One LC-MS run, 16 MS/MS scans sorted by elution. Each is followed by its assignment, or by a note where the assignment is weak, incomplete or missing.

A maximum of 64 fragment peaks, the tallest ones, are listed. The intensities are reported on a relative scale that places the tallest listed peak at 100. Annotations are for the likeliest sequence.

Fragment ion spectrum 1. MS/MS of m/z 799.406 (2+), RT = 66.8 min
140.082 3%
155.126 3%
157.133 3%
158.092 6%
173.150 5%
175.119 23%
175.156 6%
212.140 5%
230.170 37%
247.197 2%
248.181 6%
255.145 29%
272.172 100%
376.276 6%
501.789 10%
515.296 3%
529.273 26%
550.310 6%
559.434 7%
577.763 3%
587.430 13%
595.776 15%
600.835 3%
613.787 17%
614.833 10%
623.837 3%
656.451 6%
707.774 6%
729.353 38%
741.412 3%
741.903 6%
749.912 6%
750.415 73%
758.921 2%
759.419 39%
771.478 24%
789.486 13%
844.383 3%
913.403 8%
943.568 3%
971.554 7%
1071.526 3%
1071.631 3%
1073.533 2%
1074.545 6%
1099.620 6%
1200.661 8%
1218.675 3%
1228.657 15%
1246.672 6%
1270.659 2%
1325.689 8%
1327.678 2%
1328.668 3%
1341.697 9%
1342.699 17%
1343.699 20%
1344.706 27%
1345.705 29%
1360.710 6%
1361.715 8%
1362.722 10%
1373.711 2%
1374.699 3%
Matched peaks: 175.12: y1 +R; 272.17: y2 +P; 529.27: y5 +GAE; 729.35: y7 +AE; 844.38: y8 +D; 587.43: b1 +[TMT6plex]-K[TMT6plex]; 158.09: y1-NH3; 255.15: y2-NH3; 913.40: y9-H3PO4; 656.45: b2-H3PO4; 771.48: b3-H3PO4; 971.55: b5-H3PO4; 1099.62: b7-H3PO4; 550.31: b7-H3PO4^2+; 1228.66: b8-H3PO4; 614.83: b8-H3PO4^2+; 559.43: a1; 750.42: precursor-H3PO4^2+; 230.17: intact tag
Top hit: [TMT6plex]-K[TMT6plex]S[Phospho]DAEGAEPR
Est. probability: 99%
Lower-ranked matches: n/a

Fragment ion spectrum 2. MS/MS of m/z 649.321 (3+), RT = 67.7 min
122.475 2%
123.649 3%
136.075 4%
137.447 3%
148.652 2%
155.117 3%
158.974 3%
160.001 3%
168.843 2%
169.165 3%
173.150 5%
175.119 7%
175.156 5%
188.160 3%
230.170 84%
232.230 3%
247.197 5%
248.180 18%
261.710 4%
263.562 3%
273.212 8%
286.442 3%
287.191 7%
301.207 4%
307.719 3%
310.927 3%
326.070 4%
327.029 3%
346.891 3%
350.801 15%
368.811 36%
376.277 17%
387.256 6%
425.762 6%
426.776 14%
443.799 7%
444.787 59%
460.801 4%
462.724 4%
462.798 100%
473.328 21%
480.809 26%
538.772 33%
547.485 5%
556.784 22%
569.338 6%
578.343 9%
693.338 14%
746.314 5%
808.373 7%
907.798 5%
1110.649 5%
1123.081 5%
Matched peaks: 376.28: y1 +K[TMT6plex]; 473.33: y2 +P; 287.19: b1 +[TMT6plex]-G; 693.34: b4 +QYD; 808.37: b5 +D; 387.26: a2; 136.08: imm. Y; 230.17: intact tag
Top hit: [TMT6plex]-GQYDDSGS[Phospho]PRTPK[TMT6plex]
Est. probability: 40%
Lower-ranked matches: [TMT6plex]-GQYDDSGSPRT[Phospho]PK[TMT6plex], probability 35%; [TMT6plex]-GQYDDS[Phospho]GSPRTPK[TMT6plex], probability 15%

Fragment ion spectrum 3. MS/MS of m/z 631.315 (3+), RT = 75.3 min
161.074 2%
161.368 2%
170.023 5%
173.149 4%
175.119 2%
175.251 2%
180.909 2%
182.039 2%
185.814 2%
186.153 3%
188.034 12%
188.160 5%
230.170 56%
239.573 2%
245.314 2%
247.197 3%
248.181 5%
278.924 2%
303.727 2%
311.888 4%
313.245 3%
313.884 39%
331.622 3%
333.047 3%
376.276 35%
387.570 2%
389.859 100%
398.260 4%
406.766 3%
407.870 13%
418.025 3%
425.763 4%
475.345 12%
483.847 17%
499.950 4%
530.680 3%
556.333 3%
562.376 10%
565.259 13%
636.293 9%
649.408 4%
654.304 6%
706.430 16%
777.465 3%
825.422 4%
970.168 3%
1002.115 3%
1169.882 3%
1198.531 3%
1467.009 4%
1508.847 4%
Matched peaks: 376.28: y1 +K[TMT6plex]; 475.35: y2 +V; 562.38: y3 +S; 649.41: y4 +S; 706.43: y5 +G; 777.47: y6 +A; 654.30: b4; 398.26: b2-H3PO4; 565.26: b3-H2O; 556.33: b4-H3PO4; 636.29: b4-H2O; 230.17: intact tag
Top hit: [TMT6plex]-S[Phospho]VSAM[Oxidation]GEQAGSSVK[TMT6plex]
Est. probability: 95%
Lower-ranked matches: n/a

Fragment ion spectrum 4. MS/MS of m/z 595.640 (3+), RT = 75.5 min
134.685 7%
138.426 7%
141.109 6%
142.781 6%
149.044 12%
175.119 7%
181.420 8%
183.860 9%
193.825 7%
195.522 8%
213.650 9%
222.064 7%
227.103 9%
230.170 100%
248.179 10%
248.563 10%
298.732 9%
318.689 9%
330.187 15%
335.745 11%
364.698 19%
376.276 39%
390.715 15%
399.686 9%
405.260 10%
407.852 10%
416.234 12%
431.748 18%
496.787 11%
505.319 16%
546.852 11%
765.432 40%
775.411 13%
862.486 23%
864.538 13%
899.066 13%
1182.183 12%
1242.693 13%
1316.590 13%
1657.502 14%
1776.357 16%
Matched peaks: 376.28: y1 +K[TMT6plex]; 505.32: y2 +E; 765.43: y4 +PY; 862.49: y5 +P; 431.75: y5^2+; 416.23: b2 +[TMT6plex]-GE; 330.19: b4^2+ +SR; 364.70: b5-H3PO4^2+; 230.17: intact tag
Top hit: [TMT6plex]-GESRS[Phospho]PPPYEK[TMT6plex]
Est. probability: 98%
Lower-ranked matches: n/a

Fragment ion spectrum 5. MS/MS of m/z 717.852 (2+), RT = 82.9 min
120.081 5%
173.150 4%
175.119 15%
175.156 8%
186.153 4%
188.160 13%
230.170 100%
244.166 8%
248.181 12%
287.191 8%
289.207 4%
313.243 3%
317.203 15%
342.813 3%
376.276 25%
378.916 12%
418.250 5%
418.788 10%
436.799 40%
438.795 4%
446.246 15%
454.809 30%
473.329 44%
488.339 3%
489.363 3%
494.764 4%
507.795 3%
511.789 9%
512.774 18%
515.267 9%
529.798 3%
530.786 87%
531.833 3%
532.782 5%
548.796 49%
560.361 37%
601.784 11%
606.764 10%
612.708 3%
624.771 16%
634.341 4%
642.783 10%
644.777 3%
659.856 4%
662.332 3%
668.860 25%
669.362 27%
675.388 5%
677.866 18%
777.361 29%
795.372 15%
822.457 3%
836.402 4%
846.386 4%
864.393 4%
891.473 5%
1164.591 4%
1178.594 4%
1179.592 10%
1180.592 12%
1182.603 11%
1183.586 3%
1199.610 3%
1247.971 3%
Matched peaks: 376.28: y1 +K[TMT6plex]; 473.33: y2 +P; 560.36: y3 +S; 675.39: y4 +D; 822.46: y5 +F; 317.20: b1 +[TMT6plex]-S; 446.25: b2 +E; 891.47: y6-H3PO4; 515.27: b3-H3PO4; 662.33: b4-H3PO4; 777.36: b5-H3PO4; 864.39: b6-H3PO4; 289.21: a1; 418.25: a2; 668.86: precursor-H3PO4^2+; 120.08: imm. F; 230.17: intact tag; 669.36: precursor-H3PO4^2+ 13C
Top hit: [TMT6plex]-SES[Phospho]FDSPK[TMT6plex]
Est. probability: 99%
Lower-ranked matches: n/a

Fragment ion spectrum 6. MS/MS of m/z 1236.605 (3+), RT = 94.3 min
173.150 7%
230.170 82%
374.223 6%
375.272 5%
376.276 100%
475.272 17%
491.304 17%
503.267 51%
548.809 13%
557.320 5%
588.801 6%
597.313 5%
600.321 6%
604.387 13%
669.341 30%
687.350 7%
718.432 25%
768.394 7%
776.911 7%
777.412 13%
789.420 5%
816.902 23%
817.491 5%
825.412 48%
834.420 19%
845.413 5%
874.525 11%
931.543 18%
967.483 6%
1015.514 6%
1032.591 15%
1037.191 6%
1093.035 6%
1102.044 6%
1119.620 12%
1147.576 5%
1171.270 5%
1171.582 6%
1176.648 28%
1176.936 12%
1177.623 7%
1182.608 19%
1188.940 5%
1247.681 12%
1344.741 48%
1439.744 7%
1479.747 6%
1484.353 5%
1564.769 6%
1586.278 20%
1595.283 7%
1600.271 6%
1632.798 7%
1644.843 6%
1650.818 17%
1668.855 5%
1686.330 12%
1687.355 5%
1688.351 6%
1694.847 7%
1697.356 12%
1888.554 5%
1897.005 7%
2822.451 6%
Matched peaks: 376.28: y1 +K[TMT6plex]; 491.30: y2 +D; 604.39: y3 +L; 718.43: y4 +N; 817.49: y5 +V; 874.53: y6 +G; 931.54: y7 +G; 1032.59: y8 +T; 1119.62: y9 +S; 1176.65: y10 +G; 1247.68: y11 +A; 1344.74: y12 +P; 374.22: b2 +[TMT6plex]-SG; 503.27: b3 +E; 600.32: b4 +P; 588.80: b8^2+; 1632.80: b14; 816.90: b14^2+; 1897.01: y18-CH4SO; 669.34: b5-H3PO4; 597.31: b9-H3PO4^2+; 825.41: b15-H3PO4^2+; 967.48: b18-H3PO4^2+; 1600.27: b31-H2O^2+; 475.27: a3; 230.17: intact tag
Top hit: [TMT6plex]-SGEPS[Phospho]PRRDVAGGGDGVQM[Oxidation]ANPAGSTGGVNLDK[TMT6plex]
Est. probability: 98%
Lower-ranked matches: n/a

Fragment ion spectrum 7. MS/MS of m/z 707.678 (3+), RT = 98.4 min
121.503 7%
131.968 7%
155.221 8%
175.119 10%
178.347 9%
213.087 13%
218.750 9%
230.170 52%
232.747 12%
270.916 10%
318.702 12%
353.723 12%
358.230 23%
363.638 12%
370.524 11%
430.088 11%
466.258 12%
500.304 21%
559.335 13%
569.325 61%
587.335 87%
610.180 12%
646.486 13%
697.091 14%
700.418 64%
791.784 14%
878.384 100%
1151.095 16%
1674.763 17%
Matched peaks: 175.12: y1 +R; 878.38: y8; 358.23: b1 +[TMT6plex]-Q; 500.30: b3 +AA; 587.34: b4 +S; 700.42: b5 +L; 1674.76: y16-H2O; 569.33: b4-H2O; 213.09: DP internal; 230.17: intact tag
Top hit: [TMT6plex]-QAASLLADEDPDETSSSR
Est. probability: 90%
Lower-ranked matches: n/a

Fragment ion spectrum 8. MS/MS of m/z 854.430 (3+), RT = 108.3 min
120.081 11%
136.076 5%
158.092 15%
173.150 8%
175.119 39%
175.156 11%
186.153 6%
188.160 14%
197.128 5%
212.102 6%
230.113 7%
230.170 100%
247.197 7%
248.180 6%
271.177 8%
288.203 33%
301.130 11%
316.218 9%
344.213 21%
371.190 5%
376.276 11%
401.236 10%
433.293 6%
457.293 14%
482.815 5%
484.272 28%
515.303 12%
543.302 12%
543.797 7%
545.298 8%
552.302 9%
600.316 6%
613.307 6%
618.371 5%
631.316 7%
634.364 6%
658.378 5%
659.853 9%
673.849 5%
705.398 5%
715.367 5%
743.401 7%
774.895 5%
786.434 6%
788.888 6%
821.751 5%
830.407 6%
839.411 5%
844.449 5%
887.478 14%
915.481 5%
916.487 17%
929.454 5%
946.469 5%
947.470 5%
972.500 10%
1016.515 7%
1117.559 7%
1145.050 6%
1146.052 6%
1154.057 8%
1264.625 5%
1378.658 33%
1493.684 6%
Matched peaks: 175.12: y1 +R; 288.20: y2 +L; 545.30: y4 +QE; 658.38: y5 +L; 786.43: y6 +Q; 887.48: y7 +T; 1016.52: y8 +E; 1117.56: y9 +T; 1264.63: y10 +F; 344.21: b1 +[TMT6plex]-N; 401.24: b2 +G; 158.09: y1-NH3; 271.18: y2-NH3; 484.27: b3-H3PO4; 613.31: b4-H3PO4; 543.30: b6-H3PO4^2+; 600.32: b8-H3PO4^2+; 673.85: b9-H3PO4^2+; 788.89: b11-H3PO4^2+; 839.41: b12-H3PO4^2+; 316.22: a1; 821.75: precursor-H3PO4^3+; 371.19: LQE internal; 120.08: imm. F; 230.17: intact tag
Top hit: [TMT6plex]-NGT[Phospho]EK[TMT6plex]DGGFTETQLQELR
Est. probability: 99%
Lower-ranked matches: n/a

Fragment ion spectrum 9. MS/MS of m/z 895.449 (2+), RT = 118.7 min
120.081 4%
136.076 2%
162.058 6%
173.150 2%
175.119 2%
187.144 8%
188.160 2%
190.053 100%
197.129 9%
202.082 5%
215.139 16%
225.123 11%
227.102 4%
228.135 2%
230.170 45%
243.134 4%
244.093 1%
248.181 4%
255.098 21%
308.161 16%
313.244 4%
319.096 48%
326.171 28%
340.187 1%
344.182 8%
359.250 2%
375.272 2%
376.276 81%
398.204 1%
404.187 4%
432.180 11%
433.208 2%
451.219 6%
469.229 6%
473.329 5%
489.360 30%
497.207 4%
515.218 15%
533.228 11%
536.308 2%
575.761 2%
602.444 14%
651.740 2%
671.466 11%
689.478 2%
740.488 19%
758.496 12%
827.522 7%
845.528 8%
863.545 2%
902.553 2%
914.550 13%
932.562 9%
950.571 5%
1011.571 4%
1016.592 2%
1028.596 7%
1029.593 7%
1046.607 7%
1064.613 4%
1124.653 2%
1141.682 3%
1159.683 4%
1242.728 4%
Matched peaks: 376.28: y1 +K[TMT6plex]; 489.36: y2 +I; 602.44: y3 +L; 689.48: y4 +S; 190.05: b1 +[Acetyl]-M[Oxidation]; 319.10: b2 +E; 432.18: b3 +L; 533.23: b4 +T; 359.25: y1-NH3; 671.47: y4-H2O; 758.50: y5-H3PO4; 845.53: y6-H3PO4; 932.56: y7-H3PO4; 1046.61: y8-H3PO4; 1159.68: y9-H3PO4; 255.10: b2-CH4SO; 469.23: b4-CH4SO; 515.22: b4-H2O; 162.06: a1; 404.19: a3; 187.14: LT-CO internal; 197.13: LT-H2O internal; 202.08: NS internal; 215.14: LT internal; 225.12: EL-H2O internal; 228.14: LN internal; 243.13: EL internal; 326.17: ELT-H2O internal; 344.18: ELT internal; 230.17: intact tag
Top hit: [Acetyl]-M[Oxidation]ELTLNSSS[Phospho]SLIK[TMT6plex]
Est. probability: 30%
Lower-ranked matches: [Acetyl]-M[Oxidation]ELT[Phospho]LNSSSSLIK[TMT6plex], probability 25%; [Acetyl]-M[Oxidation]ELTLNS[Phospho]SSSLIK[TMT6plex], probability 20%; [Acetyl]-M[Oxidation]ELTLNSSSS[Phospho]LIK[TMT6plex], probability 15%

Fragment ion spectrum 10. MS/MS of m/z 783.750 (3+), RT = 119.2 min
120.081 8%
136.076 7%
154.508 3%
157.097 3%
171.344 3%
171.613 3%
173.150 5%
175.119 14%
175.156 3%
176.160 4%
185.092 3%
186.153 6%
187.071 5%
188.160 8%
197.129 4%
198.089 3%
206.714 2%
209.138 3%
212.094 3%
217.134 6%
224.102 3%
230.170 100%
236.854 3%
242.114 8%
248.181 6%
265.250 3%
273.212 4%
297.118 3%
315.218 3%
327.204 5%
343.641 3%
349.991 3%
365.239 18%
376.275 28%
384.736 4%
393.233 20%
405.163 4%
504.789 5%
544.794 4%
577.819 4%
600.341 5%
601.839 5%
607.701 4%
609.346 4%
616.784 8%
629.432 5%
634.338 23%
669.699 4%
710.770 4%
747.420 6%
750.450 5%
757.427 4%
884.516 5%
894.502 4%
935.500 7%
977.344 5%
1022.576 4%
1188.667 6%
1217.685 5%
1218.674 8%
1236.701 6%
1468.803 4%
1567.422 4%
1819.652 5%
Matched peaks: 376.28: y1 +K[TMT6plex]; 629.43: y3 +PR; 315.22: y3^2+; 393.23: b1 +[TMT6plex]-Y; 634.34: b4 +PSG; 747.42: b5 +I; 935.50: b7 +ST; 1217.69: y9-H3PO4; 609.35: y9-H3PO4^2+; 365.24: a1; 224.10: PSG-H2O internal; 242.11: PSG internal; 120.08: imm. F; 136.08: imm. Y; 230.17: intact tag
Top hit: [TMT6plex]-YPSGISTVPFTSSS[Phospho]PRK[TMT6plex]
Est. probability: 55%
Lower-ranked matches: [TMT6plex]-YPSGISTVPFTS[Phospho]SSPRK[TMT6plex], probability 15%; [TMT6plex]-YPSGISTVPFT[Phospho]SSSPRK[TMT6plex], probability 10%; [TMT6plex]-YPSGISTVPFTSS[Phospho]SPRK[TMT6plex], probability 10%

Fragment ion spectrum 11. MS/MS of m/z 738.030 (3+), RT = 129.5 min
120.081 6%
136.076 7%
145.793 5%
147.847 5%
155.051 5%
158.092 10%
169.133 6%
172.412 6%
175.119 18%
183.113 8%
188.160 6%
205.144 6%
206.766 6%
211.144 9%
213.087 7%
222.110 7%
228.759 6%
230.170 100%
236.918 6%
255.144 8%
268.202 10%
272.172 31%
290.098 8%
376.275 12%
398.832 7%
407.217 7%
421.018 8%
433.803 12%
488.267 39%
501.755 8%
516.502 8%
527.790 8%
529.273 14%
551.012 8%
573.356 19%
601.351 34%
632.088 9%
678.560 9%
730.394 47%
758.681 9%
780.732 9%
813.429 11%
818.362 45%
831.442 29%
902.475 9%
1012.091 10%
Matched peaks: 175.12: y1 +R; 272.17: y2 +P; 529.27: y4 +QE; 818.36: y7 +SSD; 488.27: b4; 601.35: b5 +L; 730.39: b6 +E; 831.44: b7 +T; 902.48: b8 +A; 158.09: y1-NH3; 255.14: y2-NH3; 813.43: b7-H2O; 573.36: a5; 290.10: SSD internal; 230.17: intact tag
Top hit: [TMT6plex]-SGGGLETALS[Phospho]LVSSDQEPR
Est. probability: 98%
Lower-ranked matches: n/a

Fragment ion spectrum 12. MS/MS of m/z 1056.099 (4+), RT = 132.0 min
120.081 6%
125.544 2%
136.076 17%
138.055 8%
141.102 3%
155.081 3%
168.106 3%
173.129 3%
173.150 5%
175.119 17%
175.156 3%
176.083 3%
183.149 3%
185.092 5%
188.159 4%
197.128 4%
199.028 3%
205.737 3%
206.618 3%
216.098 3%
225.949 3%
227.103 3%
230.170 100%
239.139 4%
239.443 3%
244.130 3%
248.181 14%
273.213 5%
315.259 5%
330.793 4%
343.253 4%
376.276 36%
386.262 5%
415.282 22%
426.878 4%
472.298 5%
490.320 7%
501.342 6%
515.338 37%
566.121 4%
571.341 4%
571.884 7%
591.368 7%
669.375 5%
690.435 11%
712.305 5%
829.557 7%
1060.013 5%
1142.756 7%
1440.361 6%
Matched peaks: 376.28: y1 +K[TMT6plex]; 490.32: y2 +N; 591.37: y3 +T; 690.44: y4 +V; 343.25: b1 +[TMT6plex]-I; 829.56: b3 +K[TMT6plex]E; 415.28: b3^2+; 515.34: b5^2+ +VT; 1142.76: b6 +I; 571.88: b6^2+; 315.26: a1; 216.10: SAG internal; 230.17: intact tag
Top hit: [TMT6plex]-IK[TMT6plex]EVTIVQDSAGQIGESQTK[TMT6plex]PTS[Phospho]PGVLVTNK[TMT6plex]
Est. probability: 55%
Lower-ranked matches: [TMT6plex]-IK[TMT6plex]EVTIVQDSAGQIGESQTK[TMT6plex]PT[Phospho]SPGVLVTNK[TMT6plex], probability 10%; [TMT6plex]-IK[TMT6plex]EVTIVQDS[Phospho]AGQIGESQTK[TMT6plex]PTSPGVLVTNK[TMT6plex], probability 10%; [TMT6plex]-IK[TMT6plex]EVTIVQDSAGQIGES[Phospho]QTK[TMT6plex]PTSPGVLVTNK[TMT6plex], probability 5%

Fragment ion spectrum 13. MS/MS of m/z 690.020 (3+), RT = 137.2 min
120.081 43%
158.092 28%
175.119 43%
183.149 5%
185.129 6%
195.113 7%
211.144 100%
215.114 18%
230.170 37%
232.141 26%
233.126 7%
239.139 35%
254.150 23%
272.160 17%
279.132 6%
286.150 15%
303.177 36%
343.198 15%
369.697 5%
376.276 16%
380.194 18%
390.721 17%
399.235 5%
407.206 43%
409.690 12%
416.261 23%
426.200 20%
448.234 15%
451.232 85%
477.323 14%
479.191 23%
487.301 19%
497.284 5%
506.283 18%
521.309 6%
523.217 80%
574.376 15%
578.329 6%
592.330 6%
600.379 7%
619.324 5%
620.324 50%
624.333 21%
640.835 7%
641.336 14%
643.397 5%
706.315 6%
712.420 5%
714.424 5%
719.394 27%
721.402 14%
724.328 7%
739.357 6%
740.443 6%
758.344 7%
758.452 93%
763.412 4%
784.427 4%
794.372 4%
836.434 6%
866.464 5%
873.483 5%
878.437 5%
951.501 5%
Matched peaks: 376.28: y1 +K[TMT6plex]; 477.32: y2 +T; 574.38: y3 +P; 506.28: b2 +[TMT6plex]-FE; 620.32: b3 +N; 719.39: b4 +V; 866.46: b5 +F; 643.40: y4-H3PO4; 592.33: a3; 120.08: imm. F; 230.17: intact tag
Top hit: [TMT6plex]-FENVFSSISSS[Phospho]PTK[TMT6plex]
Est. probability: 40%
Lower-ranked matches: [TMT6plex]-FENVFSS[Phospho]ISSSPTK[TMT6plex], probability 15%; [TMT6plex]-FENVFSSIS[Phospho]SSPTK[TMT6plex], probability 15%; [TMT6plex]-FENVFS[Phospho]SISSSPTK[TMT6plex], probability 15%

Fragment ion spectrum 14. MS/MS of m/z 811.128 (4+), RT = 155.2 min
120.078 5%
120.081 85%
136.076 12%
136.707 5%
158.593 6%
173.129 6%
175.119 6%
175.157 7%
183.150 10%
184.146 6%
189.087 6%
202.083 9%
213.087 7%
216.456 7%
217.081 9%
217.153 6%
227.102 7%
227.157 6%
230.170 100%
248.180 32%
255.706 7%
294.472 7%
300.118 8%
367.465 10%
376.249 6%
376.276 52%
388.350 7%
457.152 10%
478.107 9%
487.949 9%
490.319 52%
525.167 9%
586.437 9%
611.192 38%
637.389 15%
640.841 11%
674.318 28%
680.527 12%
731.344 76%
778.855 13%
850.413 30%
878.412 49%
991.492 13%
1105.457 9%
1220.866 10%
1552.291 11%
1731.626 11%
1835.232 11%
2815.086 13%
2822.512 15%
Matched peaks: 376.28: y1 +K[TMT6plex]; 490.32: y2 +N; 637.39: y3 +F; 674.32: b4; 731.34: b5 +G; 878.41: b6 +F; 991.49: b7 +L; 850.41: a6; 189.09: SE-CO internal; 202.08: SN internal; 217.08: SE internal; 525.17: M[Oxidation]FDD internal; 120.08: imm. F; 230.17: intact tag
Top hit: [TMT6plex]-EAEDGFLSNVSEDTDEM[Oxidation]FDDLFNK[TMT6plex]
Est. probability: 90%
Lower-ranked matches: n/a

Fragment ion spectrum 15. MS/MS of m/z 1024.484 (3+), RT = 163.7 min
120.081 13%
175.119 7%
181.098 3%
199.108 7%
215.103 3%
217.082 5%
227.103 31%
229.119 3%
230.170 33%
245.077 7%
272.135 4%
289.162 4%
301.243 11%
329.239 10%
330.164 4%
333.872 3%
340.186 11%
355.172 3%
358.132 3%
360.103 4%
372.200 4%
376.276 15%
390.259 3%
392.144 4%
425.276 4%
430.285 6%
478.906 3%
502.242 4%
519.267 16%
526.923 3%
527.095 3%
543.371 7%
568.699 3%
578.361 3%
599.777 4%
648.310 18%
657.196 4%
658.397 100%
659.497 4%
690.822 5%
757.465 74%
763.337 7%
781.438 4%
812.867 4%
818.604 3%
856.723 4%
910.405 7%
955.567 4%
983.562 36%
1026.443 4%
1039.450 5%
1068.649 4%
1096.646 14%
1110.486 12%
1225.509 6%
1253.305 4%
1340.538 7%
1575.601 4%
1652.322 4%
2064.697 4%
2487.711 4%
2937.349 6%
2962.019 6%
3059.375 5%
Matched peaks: 175.12: y1 +R; 289.16: y3 +GG; 329.24: b1 +[TMT6plex]-V; 430.29: b2 +T; 543.37: b3 +I; 658.40: b4 +D; 757.47: b5 +V; 983.56: b7 +PE; 1096.65: b8 +L; 272.14: y3-NH3; 372.20: y4-CH4SO; 519.27: y5-CH4SO; 648.31: y6-CH4SO; 763.34: y7-CH4SO; 910.41: y8-CH4SO; 1039.45: y9-CH4SO; 1110.49: y10-CH4SO; 1225.51: y11-CH4SO; 1340.54: y12-CH4SO; 301.24: a1; 955.57: a7; 1068.65: a8; 199.11: PE-CO internal; 215.10: DV internal; 217.08: DE-CO internal; 227.10: PE internal; 229.12: ID internal; 245.08: DE internal; 330.16: TID internal; 340.19: PEL internal; 360.10: DED internal; 392.14: EFD internal; 120.08: imm. F; 230.17: intact tag
Top hit: [TMT6plex]-VTIDVPELIDEDVDDAEFDEFM[Oxidation]GGR
Est. probability: 90%
Lower-ranked matches: n/a

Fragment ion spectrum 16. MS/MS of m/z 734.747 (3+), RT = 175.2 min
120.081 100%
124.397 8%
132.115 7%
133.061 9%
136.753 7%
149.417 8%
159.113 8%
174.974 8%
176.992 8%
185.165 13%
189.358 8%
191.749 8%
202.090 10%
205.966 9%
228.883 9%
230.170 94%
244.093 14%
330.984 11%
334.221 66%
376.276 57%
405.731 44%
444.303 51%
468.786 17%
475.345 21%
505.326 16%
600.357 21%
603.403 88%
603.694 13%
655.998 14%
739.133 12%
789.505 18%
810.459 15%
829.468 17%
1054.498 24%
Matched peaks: 376.28: y1 +K[TMT6plex]; 475.35: y2 +V; 603.40: y4 +GA; 789.51: y6 +SV; 444.30: b2 +[TMT6plex]-TL; 1054.50: b7; 600.36: b4-H3PO4; 244.09: DQ internal; 120.08: imm. F; 230.17: intact tag
Top hit: [TMT6plex]-TLSS[Phospho]LDQFLVSVGAVK[TMT6plex]
Est. probability: 60%
Lower-ranked matches: [TMT6plex]-TLS[Phospho]SLDQFLVSVGAVK[TMT6plex], probability 25%

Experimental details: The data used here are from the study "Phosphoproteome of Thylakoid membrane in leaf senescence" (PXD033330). Taxon: Arabidopsis thaliana. The study asks how the thylakoid kinase STN7 affects leaf senescence in Arabidopsis. Thylakoid membrane proteomes and phosphoproteomes from wild type and stn7 mutant leaves across senescence were compared using 6-plex TMT labelling, with all conditions mixed in each run. The sample: material: leaf thylakoid membrane; extract: phosphopeptides (Fe3+-NTA IMAC enrichment); fraction: 03. Cleaved with trypsin. For these measurements the instrument was Q Exactive.